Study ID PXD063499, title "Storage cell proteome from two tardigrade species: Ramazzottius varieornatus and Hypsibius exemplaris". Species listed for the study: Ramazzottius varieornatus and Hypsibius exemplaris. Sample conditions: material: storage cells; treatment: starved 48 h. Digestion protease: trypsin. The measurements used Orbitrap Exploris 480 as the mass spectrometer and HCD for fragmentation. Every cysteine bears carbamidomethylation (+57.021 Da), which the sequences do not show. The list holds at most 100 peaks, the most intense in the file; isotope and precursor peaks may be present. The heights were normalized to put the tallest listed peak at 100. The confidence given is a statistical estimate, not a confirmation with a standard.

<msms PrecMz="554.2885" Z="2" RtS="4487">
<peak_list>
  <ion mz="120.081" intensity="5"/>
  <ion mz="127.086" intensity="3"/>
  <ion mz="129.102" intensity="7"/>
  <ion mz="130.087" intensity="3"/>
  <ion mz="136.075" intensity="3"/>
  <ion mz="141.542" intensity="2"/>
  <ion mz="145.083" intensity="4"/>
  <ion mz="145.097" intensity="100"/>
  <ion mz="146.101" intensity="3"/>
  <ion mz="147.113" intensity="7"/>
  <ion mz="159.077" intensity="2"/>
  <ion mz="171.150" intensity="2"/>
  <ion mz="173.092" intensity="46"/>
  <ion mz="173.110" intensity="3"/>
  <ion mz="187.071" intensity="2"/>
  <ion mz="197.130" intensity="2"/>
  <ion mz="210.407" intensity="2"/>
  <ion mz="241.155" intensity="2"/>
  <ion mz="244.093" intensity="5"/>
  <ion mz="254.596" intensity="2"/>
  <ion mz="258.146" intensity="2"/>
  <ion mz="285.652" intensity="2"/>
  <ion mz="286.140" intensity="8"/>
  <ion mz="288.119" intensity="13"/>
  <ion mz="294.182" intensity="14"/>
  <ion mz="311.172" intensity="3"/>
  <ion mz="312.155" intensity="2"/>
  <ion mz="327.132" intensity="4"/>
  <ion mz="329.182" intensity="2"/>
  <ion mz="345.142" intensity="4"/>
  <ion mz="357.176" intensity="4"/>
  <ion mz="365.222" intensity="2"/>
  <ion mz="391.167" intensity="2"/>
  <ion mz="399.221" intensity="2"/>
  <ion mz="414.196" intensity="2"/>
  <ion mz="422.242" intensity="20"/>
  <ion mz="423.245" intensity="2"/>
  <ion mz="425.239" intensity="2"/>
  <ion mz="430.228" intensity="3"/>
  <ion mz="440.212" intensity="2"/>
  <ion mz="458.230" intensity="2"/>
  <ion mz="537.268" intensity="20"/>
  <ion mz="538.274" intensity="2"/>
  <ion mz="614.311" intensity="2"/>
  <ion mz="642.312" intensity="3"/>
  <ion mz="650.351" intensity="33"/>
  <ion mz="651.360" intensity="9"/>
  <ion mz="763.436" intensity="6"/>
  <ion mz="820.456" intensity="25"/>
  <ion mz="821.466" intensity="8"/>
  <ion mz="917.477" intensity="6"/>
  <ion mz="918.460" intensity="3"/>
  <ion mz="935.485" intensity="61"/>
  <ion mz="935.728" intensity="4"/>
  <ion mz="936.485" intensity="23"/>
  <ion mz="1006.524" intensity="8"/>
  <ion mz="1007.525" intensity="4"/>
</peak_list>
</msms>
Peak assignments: imm F (120.081); y1-18 (129.102); y1-17 (130.087); a2 (145.097); a2 M+1 (146.101); y1 (147.113); internal AD-28 (159.077); b2 (173.092); internal AD (187.071); internal ADG (244.093); internal DGL (286.140); b3 (288.119); y2 (294.182); b4-18 (327.132); b4 (345.142); internal ADGL (357.176); y3 (365.222); internal DGLI (399.221); y4 (422.242); y4 M+1 (423.245); a5 (430.228); b5-18 (440.212); b5 (458.230); y5 (537.268); y5 M+1 (538.274); y6 (650.351); y6 M+1 (651.360); y7 (763.436); y8 (820.456); y8 M+1 (821.466); y9-18 (917.477); y9-17 (918.460); y9 (935.485); y9 M+1 (936.485); y10 (1006.524); y10 M+1 (1007.525)
ID: TADGLIDGAFK (99%)
Formula: C49H78N12O17
Intensity explained: 90%
Cleavages seen: 10 of 10
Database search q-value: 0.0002
Protein match: protein disulfide-isomerase (RvY_09994-1, A0A1D1VBA8)
Species: Ramazzottius varieornatus
Measured neutral mass: 1106.562 Da